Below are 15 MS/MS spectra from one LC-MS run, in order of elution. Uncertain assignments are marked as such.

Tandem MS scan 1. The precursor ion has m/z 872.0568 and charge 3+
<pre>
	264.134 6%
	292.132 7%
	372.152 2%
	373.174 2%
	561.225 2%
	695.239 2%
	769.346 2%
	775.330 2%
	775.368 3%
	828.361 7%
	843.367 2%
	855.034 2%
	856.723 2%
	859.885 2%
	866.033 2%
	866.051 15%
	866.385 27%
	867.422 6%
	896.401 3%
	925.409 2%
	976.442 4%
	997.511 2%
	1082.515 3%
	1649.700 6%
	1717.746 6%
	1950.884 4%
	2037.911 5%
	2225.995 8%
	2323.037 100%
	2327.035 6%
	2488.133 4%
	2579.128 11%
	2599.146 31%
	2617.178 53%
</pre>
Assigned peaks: no ion series assigned
Top hit: no peptide assigned

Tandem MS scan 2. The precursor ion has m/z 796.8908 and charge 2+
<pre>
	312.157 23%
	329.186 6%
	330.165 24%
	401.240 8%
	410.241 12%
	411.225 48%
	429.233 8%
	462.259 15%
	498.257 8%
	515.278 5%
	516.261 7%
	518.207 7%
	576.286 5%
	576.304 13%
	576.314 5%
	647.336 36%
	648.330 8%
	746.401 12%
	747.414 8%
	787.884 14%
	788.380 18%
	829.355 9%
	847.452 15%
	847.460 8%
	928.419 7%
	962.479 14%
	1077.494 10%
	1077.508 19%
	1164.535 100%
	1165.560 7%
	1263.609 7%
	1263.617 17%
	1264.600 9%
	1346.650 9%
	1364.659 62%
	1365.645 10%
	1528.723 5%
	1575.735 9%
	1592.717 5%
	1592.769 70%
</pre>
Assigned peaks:
462.259  y4
576.304  y5
647.336  y6
746.401  y7
847.452  y8
962.479  y9
1077.508  y10
1164.535  y11
1263.609  y12
1364.659  y13
330.165  b3
429.233  b4
516.261  b5
1346.650  y13-18
312.157  b3-18
411.225  b4-18
498.257  b5-18
829.355  b8-18
928.419  b9-18
401.240  a4
787.884  precursor-18(2+)
788.380  precursor-17(2+)
1592.769  precursor
Top hit: N(+0.98)ITVSDDTVANTVDK
Conf.: strong

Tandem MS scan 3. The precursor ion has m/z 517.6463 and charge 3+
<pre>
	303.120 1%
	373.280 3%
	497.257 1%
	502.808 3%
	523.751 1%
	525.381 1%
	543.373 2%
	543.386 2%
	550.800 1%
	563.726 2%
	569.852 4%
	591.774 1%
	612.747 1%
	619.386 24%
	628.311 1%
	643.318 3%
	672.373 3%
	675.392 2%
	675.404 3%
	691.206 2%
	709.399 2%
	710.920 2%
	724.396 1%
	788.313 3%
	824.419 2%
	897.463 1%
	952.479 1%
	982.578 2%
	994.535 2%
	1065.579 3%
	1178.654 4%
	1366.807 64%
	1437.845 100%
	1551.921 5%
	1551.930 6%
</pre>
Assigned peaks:
373.280  y3
543.386  y5
569.852  y10(2+)
619.386  y11(2+)
1366.807  y12
1437.845  y13
1065.579  b10
1178.654  b11
675.392  y12-17(2+)
Top hit: IAEVRPQVN(+0.98)GIILK
Conf.: strong

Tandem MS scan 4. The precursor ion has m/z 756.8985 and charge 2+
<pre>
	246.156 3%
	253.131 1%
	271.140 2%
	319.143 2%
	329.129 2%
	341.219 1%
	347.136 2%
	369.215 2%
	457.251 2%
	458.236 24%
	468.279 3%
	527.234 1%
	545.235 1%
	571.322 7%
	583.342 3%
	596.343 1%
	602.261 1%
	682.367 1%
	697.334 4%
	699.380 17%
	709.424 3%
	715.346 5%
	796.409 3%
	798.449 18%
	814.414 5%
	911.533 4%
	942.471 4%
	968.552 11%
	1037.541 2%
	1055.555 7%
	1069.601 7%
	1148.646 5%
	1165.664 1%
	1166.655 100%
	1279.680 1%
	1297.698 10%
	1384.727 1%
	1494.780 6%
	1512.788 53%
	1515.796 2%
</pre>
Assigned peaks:
246.156  y2
458.236  y4
571.322  y5
699.380  y6
798.449  y7
911.533  y8
968.552  y9
1069.601  y10
1166.655  y11
1297.698  y12
1384.727  y13
347.136  b4
545.235  b6
602.261  b7
715.346  b8
814.414  b9
942.471  b10
1055.555  b11
1148.646  y11-18
1279.680  y12-18
329.129  b4-18
527.234  b6-18
697.334  b8-18
796.409  b9-18
1037.541  b11-18
319.143  a4
1512.788  precursor
341.219  internal LVQ
369.215  internal PTGL
468.279  internal PTGLV
596.343  internal PTGLVQ
Top hit: AGSMPTGLVQIPN(+0.98)AR
Conf.: very strong

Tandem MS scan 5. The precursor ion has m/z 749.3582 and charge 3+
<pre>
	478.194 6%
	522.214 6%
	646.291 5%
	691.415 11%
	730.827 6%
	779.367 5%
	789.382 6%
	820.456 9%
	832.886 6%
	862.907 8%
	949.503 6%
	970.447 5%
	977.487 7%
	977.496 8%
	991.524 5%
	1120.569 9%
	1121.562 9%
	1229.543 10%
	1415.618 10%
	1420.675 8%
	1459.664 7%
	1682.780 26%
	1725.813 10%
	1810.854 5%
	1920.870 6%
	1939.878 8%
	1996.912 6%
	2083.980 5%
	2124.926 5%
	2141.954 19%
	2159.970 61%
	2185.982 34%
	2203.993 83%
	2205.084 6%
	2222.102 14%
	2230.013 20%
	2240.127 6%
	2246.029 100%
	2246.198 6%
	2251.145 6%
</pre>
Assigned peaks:
862.907  y15(2+)
522.214  b4
789.382  b7
1229.543  b11-18
2246.029  precursor
Top hit: YTEQPGIWNGTPYEVVQDK plus a sodium ion in place of a proton (+21.982 Da), site not determined
Conf.: very weak

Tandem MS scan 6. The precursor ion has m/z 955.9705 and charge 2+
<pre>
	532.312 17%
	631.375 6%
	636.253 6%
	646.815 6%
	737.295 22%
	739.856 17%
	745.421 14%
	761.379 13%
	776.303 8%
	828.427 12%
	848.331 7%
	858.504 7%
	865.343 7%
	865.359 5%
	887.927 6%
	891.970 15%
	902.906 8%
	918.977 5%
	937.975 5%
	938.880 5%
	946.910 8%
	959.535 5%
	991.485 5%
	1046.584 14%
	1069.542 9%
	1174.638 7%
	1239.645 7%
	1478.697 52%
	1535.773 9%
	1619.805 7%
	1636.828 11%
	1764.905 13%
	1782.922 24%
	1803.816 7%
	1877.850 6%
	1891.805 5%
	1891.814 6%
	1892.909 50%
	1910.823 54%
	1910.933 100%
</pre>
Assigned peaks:
532.312  y6
631.375  y7
745.421  y8
858.504  y9
959.535  y10
1046.584  y11
1174.638  y13
636.253  b5
737.295  b6
865.343  b8
776.303  b7-18
848.331  b8-17
1910.933  precursor
Top hit: (+27.99)-FNTMNTGASTINVSGLGAK
Conf.: very weak

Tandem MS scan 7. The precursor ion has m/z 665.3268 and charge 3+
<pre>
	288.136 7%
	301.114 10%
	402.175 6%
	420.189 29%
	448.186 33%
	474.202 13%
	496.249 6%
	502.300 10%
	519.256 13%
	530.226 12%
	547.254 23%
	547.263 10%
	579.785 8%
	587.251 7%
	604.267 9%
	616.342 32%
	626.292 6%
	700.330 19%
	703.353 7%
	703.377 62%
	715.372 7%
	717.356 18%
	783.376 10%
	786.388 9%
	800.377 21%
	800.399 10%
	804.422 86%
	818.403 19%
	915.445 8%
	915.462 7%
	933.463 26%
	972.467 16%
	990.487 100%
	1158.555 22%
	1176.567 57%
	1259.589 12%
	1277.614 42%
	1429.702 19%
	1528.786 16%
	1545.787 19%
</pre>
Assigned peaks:
502.300  y4
616.342  y5
703.377  y6
804.422  y7
933.463  y8
990.487  y9
1176.567  y10
1277.614  y11
301.114  b3
448.186  b4
547.254  b5
604.267  b6
717.356  b7
818.403  b8
915.445  y8-18
972.467  y9-18
1158.555  y10-18
579.785  y10-18(2+)
1259.589  y11-18
1429.702  y13-18
1528.786  y14-18
530.226  b5-17
587.251  b6-17
700.330  b7-17
800.399  b8-18
420.189  a4
519.256  a5
288.136  internal TW
474.202  internal TWGE
Top hit: ADNFVGLTWGETSNNIQK
Conf.: very strong

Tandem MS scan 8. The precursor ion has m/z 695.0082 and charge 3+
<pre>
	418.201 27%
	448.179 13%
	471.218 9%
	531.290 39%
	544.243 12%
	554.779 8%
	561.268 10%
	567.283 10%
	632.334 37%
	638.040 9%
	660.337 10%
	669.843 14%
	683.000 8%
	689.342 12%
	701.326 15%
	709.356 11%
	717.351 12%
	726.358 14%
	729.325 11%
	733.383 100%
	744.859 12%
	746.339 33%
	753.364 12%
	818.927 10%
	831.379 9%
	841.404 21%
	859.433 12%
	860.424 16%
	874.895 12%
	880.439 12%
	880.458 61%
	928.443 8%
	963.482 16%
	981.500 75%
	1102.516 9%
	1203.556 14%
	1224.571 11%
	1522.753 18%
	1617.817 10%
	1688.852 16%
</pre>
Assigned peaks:
418.201  y3
531.290  y4
632.334  y5
733.383  y6
880.458  y7
981.500  y8
1224.571  y10
726.358  y12(2+)
1522.753  y13
448.179  b4
561.268  b5
746.339  b7
859.433  b8
1102.516  b10
1203.556  b11
963.482  y8-18
660.337  y11-18(2+)
717.351  y12-18(2+)
753.364  y13-17(2+)
1617.817  y14-18
1688.852  y15-18
544.243  b5-17
729.325  b7-17
841.404  b8-18
689.342  precursor-17(3+)
471.218  internal NLN(+0.98)Q
Top hit: FNDALANLN(+0.98)QTFTTLENR
Conf.: moderate
Other contenders: FNDALANLNQ(+0.98)TFTTLENR - very weak

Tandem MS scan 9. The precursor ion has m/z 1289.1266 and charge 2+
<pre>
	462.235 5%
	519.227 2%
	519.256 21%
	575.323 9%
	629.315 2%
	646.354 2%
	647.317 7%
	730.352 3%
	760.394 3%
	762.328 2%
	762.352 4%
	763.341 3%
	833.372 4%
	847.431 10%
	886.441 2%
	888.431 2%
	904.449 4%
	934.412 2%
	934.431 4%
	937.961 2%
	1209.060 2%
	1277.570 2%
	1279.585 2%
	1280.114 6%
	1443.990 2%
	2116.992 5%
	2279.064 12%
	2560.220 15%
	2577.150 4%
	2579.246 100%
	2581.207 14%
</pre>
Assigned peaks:
519.256  y4
647.317  y5
762.352  y6
833.372  y7
934.431  y8
1277.570  y11
2279.064  y20
462.235  b4
575.323  b5
646.354  b6
760.394  b7
847.431  b8
904.449  b9
886.441  b9-18
1280.114  precursor-18(2+)
Top hit: NLAYIANSGPLWQNTTADQPGW(+31.99)K
Conf.: strong

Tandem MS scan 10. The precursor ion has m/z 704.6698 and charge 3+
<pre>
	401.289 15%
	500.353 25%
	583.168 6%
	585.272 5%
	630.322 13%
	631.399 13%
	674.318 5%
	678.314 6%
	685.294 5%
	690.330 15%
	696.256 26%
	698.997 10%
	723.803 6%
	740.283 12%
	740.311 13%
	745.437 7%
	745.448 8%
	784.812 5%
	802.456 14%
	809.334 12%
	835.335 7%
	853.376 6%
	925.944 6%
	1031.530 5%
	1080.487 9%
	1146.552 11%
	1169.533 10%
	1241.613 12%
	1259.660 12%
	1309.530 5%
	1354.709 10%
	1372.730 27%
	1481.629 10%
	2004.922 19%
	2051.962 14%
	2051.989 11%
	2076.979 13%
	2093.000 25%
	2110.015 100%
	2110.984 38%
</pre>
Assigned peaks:
401.289  y3
500.353  y4
631.399  y5
745.437  y6
802.456  y7
1031.530  y9
1146.552  y10
1259.660  y11
630.322  y11(2+)
1372.730  y12
740.283  b7
853.376  b8
1481.629  b14
1241.613  y11-18
1354.709  y12-18
698.997  precursor-17(3+)
Top hit: TGTNNDILLDDNGNMVILR, carrying an aluminium ion in place of three protons (+23.958 Da) at an undetermined site
Conf.: strong

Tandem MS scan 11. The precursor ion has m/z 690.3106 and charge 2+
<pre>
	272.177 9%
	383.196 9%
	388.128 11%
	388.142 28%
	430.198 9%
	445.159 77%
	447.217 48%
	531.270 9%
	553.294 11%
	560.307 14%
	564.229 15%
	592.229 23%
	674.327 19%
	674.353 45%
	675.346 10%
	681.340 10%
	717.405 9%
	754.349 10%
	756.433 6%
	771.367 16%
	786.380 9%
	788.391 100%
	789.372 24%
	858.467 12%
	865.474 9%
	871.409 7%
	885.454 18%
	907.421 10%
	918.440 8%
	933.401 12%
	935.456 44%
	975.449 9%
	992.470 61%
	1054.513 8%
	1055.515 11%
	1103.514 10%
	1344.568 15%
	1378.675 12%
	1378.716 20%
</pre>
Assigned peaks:
447.217  y4
560.307  y5
674.353  y6
788.391  y7
935.456  y8
992.470  y9
553.294  y10(2+)
388.142  b3
445.159  b4
592.229  b5
933.401  b8
430.198  y4-17
771.367  y7-17
918.440  y8-17
975.449  y9-17
Top hit: C(+39.99)MLGFNNINDAK
Conf.: moderate

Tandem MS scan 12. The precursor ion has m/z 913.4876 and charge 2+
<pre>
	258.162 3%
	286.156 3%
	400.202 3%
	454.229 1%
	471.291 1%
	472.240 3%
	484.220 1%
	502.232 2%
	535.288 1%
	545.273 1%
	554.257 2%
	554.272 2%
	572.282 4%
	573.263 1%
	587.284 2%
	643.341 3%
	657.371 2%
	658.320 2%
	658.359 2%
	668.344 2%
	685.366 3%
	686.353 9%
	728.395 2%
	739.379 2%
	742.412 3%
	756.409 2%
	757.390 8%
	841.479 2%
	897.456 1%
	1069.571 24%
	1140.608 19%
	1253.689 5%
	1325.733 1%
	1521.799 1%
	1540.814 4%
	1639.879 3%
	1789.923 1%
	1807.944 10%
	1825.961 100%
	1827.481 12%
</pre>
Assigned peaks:
471.291  y4
643.341  y6
742.412  y7
841.479  y8
1069.571  y10
535.288  y10(2+)
1140.608  y11
1253.689  y12
1540.814  y15
1639.879  y16
286.156  b2
502.232  b4
573.263  b5
686.353  b6
757.390  b7
484.220  b4-18
668.344  b6-18
739.379  b7-18
258.162  a2
545.273  a5
658.359  a6
1825.961  precursor
Top hit: WVN(+0.98)TAIAPMVVGDNLPK
Conf.: moderate
Other contenders: WVNTAIAPMVVGDNLPK with an M+1 precursor - very weak

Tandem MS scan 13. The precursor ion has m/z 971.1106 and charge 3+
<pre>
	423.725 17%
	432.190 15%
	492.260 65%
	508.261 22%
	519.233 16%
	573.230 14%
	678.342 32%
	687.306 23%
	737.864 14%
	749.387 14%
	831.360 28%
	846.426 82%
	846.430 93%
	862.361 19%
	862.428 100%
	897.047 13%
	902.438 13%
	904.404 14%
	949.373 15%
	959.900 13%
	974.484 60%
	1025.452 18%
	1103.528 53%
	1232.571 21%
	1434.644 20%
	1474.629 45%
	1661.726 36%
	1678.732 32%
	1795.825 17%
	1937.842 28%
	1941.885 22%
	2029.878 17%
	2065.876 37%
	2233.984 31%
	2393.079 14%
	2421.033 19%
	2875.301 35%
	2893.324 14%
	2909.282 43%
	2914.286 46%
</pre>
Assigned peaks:
492.260  y4
678.342  y5
749.387  y6
846.430  y7
423.725  y7(2+)
974.484  y8
1103.528  y9
1232.571  y10
519.233  b5
1678.732  b16
1474.629  b15-18
1661.726  b16-17
432.190  internal M(+15.99)VNA
573.230  internal WEEQ
Top hit: SM(+15.99)VNANASDPLSSTTWEEQPAWSVMR with an M+1 precursor
Conf.: moderate
Other contenders: SMVNAN(+0.98)ASDPLSSTTW(+15.99)EEQPAWSVMR - very weak

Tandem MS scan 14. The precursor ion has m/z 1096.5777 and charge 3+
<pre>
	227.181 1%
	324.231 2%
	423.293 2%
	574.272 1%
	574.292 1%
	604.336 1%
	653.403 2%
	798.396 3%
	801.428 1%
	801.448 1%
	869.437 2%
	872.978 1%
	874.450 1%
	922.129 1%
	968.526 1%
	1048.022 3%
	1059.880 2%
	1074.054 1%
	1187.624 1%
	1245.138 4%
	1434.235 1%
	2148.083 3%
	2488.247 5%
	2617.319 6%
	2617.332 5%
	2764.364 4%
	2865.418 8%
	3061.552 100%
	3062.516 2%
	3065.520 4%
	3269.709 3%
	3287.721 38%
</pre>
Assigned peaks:
798.396  y7
869.437  y8
968.526  y9
1074.054  y19(2+)
1187.624  y21(2+)
2488.247  y23
2617.319  y24
2764.364  y25
2865.418  y26
3061.552  y28
324.231  b3
423.293  b4
653.403  b6-18
3287.721  precursor
Top hit: LLPVTFEGGQVTSTDLK(+57.02)DFTLVAGQLEHSK
Conf.: very weak

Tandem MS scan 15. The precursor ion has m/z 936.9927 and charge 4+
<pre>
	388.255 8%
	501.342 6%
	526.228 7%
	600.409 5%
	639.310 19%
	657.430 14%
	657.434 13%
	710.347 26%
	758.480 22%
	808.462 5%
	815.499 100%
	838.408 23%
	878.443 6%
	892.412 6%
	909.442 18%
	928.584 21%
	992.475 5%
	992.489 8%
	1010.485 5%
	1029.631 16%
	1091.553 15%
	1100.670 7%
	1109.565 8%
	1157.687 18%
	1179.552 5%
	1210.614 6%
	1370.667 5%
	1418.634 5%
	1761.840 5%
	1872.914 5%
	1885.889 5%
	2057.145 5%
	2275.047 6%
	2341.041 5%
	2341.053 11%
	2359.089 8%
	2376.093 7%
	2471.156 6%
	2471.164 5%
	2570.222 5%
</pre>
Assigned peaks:
388.255  y4
501.342  y5
600.409  y6
657.430  y7
758.480  y8
815.499  y9
928.584  y10
1029.631  y11
1100.670  y12
1157.687  y13
526.228  b5
639.310  b6
710.347  b7
838.408  b8
909.442  b9
1010.485  b10
1109.565  b11
1210.614  b12
1885.889  b17
2275.047  b20
2376.093  b21
2057.145  y21-18
892.412  b9-17
992.475  b10-18
1091.553  b11-18
2359.089  b21-17
2471.156  b22-18
2570.222  b23-18
Top hit: NADPQLAQATVTW(+31.99)NQNTNQFTLVGATIGTGVLAVAK
Conf.: moderate

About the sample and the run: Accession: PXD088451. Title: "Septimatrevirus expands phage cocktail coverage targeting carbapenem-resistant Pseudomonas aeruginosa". Protein cleavage by trypsin. Which instrument? timsTOF HT.